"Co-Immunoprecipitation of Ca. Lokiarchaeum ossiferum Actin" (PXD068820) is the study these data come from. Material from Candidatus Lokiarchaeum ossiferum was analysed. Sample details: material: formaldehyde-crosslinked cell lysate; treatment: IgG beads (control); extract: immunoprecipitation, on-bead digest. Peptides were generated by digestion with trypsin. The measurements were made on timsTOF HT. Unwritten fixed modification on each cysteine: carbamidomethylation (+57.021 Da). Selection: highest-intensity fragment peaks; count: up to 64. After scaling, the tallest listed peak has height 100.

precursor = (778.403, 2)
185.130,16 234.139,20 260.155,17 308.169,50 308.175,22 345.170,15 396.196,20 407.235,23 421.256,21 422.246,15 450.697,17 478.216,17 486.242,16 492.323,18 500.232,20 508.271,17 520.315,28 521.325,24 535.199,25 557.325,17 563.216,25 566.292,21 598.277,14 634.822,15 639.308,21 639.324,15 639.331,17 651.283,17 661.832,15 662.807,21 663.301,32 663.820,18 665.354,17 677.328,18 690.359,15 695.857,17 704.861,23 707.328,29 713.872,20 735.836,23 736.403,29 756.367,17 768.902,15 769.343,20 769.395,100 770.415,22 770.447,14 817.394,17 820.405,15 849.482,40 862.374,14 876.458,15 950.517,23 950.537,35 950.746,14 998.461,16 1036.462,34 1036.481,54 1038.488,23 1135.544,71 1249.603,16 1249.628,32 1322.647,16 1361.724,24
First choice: HGLIVSEITQDESK (confidence 0.99)
PTMs: none; Intensity explained: 38%; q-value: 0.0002; Protein: Small ribosomal subunit protein eS4 (rps4e, A0ABY6HV52); Protein positions: 111-124; Stretches of unproven order: H1-G2, S6-E7, D11-E12, S13-K14
Fragment annotation: 308.169 is b3 | 345.170 is y3-H2O | 421.256 is b4 | 478.216 is y4 | 520.315 is b5 | 661.832 is b12^2 | 707.328 is y6 | 736.403 is b7 | 769.395 is precursor-H2O^2 | 820.405 is y7 | 849.482 is b8 | 950.537 is b9 | 1036.481 is y9 | 1135.544 is y10 | 1322.647 is b12 | 1361.724 is y12